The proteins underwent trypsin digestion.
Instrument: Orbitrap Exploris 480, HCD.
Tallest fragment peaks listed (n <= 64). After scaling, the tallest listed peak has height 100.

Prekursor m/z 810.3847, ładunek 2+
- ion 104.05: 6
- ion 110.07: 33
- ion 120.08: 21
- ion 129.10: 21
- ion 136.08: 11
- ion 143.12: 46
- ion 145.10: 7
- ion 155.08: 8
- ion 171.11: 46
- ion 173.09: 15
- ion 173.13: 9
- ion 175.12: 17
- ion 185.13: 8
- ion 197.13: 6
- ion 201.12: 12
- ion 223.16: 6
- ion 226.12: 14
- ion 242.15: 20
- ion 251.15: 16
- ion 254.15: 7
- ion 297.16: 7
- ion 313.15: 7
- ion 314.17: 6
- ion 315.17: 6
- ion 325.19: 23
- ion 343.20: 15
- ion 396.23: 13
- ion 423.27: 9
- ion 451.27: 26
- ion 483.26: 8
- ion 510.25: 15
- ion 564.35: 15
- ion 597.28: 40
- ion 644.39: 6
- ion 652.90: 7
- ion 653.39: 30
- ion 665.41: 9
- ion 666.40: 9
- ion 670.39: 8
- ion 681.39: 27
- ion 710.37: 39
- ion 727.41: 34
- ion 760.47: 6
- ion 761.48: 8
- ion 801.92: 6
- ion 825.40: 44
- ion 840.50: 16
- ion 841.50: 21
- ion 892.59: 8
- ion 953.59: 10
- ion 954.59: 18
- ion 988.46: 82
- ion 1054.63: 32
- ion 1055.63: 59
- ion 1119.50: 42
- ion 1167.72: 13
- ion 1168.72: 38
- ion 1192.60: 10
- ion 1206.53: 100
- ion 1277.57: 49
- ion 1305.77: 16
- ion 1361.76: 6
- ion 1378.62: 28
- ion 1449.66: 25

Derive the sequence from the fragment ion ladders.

The neutral mass is 1618.755 Da for the 2+ precursor at m/z 810.3847.

y ladder as read from the C-terminus, with water plus a proton (19.018) as the base:
y1 175.12: +156.10 = R
y 510.25: +335.13 = unidentified residues
y 597.28: +87.03 = S
y 710.37: +113.09 = L/I
y 825.40: +115.03 = D
y 988.46: +163.06 = Y
y 1119.50: +131.04 = M
y 1206.53: +87.03 = S
y 1277.57: +71.04 = A
y 1378.62: +101.05 = T
y 1449.66: +71.04 = A
Gap from the last y ion to MH+: 170.10 = a gap that may be A + V, or G + L/I (this step gives no order)

Starting from a proton (1.007), the b series reads from the N-terminus:
b2 171.11: +170.10 = a gap that may be A + V, or G + L/I (this step gives no order)
b3 242.15: +71.04 = A
b4 343.20: +101.05 = T

From these steps alone: [gap 170.10]ATASMYDLS[gap 335.13]R. Leu and Ile weigh the same, so both are written L.

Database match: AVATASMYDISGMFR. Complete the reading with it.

AV accounts for the 170.10 gap (calc. 170.106).
GMF accounts for the 335.13 gap (calc. 335.130).
The peptide's calculated mass is 1618.748 Da.

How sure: 99%
Interpreted peaks:
mz,ion
104.05,imm. M
120.08,imm. F
136.08,imm. Y
143.12,a2
145.10,internal-AT-CO
155.08,internal-AT-H2O
171.11,b2
173.09,internal-AT
175.12,y1
242.15,b3
325.19,b4-H2O
343.20,b4
396.23,b5-H2O
483.26,b6-H2O
510.25,y4
597.28,y5
710.37,y6
825.40,y7
988.46,y8
1119.50,y9
1206.53,y10
1277.57,y11
1378.62,y12
1449.66,y13
Probable co-eluting peptide: SLIHLTLLGPEGLVR, 2+, precursor 809.49. Ions: b2 201.12, b4 451.27, b5 564.35, y6 670.39, y7 727.41, y8 840.50, y9 953.59, y10 1054.63, y11 1167.72